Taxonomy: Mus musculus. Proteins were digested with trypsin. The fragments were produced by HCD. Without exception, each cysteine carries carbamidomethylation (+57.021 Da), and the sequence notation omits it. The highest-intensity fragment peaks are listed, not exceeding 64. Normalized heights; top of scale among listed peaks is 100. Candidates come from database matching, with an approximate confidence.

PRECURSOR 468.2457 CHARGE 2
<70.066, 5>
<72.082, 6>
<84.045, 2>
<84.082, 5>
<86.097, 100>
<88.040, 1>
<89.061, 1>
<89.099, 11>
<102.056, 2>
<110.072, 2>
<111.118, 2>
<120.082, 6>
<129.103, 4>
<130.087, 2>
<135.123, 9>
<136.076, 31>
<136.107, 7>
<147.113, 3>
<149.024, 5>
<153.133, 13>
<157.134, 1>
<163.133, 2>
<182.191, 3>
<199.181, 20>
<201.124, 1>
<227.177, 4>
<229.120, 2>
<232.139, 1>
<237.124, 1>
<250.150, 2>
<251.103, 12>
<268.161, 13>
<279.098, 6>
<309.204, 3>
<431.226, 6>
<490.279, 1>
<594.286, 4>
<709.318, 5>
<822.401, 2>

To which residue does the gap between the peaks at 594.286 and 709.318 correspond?
Gap of 115.032 observed, consistent with residue mass 115.027 for aspartate (D).

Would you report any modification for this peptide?
Yes. To be listed: a heavy SILAC label on K7.

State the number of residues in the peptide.
7 residues in total.

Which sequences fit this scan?
LLDYYDK(+6)
Confidence: secure, 99%
Alternative assignments: none close

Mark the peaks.
- 86.097: imm L/I
- 88.040: imm D
- 135.123: y1-H2O+
- 136.076: imm Y
- 136.107: y1-NH3+
- 153.133: y1+
- 199.181: a2+
- 201.124: internal-LD-CO
- 227.177: b2+
- 229.120: internal-LD
- 250.150: y2-H2O+
- 251.103: internal-DY-CO
- 268.161: y2+
- 279.098: internal-DY
- 431.226: y3+
- 594.286: y4+
- 709.318: y5+
- 822.401: y6+

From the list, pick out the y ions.
y1, y2, y3, y4, y5 and y6.

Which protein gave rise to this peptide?
Malonate--CoA ligase ACSF3, mitochondrial (Acsf3, Q3URE1), residues 300 to 306.